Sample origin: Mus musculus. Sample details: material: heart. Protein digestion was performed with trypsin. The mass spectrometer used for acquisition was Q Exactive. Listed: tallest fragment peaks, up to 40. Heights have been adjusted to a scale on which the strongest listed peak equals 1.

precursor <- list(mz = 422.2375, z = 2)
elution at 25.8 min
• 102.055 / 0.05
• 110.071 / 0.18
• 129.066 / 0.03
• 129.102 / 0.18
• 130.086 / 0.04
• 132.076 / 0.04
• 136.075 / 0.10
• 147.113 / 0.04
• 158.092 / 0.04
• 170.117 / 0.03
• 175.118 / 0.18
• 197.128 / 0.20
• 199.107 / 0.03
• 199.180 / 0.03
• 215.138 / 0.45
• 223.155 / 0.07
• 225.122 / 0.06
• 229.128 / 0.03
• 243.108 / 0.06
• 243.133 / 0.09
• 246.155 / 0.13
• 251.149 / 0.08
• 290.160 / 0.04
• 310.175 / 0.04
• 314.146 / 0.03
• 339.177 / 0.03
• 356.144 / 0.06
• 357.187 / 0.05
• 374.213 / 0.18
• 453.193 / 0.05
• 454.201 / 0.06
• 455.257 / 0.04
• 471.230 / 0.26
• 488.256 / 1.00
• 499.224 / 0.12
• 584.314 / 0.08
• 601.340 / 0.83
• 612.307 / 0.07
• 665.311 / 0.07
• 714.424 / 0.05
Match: ELINQAR
Estimated confidence: firm
Modified residues: none; Chemical formula: C35H62N12O12; Theoretical neutral mass: 842.4610 Da; Precursor mass error: -0.7 ppm; Explained intensity: 69%; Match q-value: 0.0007; From protein: Laminin subunit alpha-2 (Lama2, Q60675); Protein positions: 2128-2134; Taxon: Mus musculus
Fragment assignments:
• 102.055 / 0.05 a1
• 110.071 / 0.18 unassigned
• 129.066 / 0.03 unassigned
• 129.102 / 0.18 unassigned
• 130.086 / 0.04 unassigned
• 132.076 / 0.04 unassigned
• 136.075 / 0.10 unassigned
• 147.113 / 0.04 unassigned
• 158.092 / 0.04 y1-NH3
• 170.117 / 0.03 unassigned
• 175.118 / 0.18 y1
• 197.128 / 0.20 unassigned
• 199.107 / 0.03 unassigned
• 199.180 / 0.03 unassigned
• 215.138 / 0.45 a2
• 223.155 / 0.07 unassigned
• 225.122 / 0.06 b2-H2O
• 229.128 / 0.03 y2-NH3
• 243.108 / 0.06 NQ internal
• 243.133 / 0.09 b2
• 246.155 / 0.13 y2
• 251.149 / 0.08 unassigned
• 290.160 / 0.04 unassigned
• 310.175 / 0.04 unassigned
• 314.146 / 0.03 NQA internal
• 339.177 / 0.03 unassigned
• 356.144 / 0.06 unassigned
• 357.187 / 0.05 y3-NH3
• 374.213 / 0.18 y3
• 453.193 / 0.05 unassigned
• 454.201 / 0.06 unassigned
• 455.257 / 0.04 unassigned
• 471.230 / 0.26 y4-NH3
• 488.256 / 1.00 y4
• 499.224 / 0.12 unassigned
• 584.314 / 0.08 y5-NH3
• 601.340 / 0.83 y5
• 612.307 / 0.07 unassigned
• 665.311 / 0.07 unassigned
• 714.424 / 0.05 y6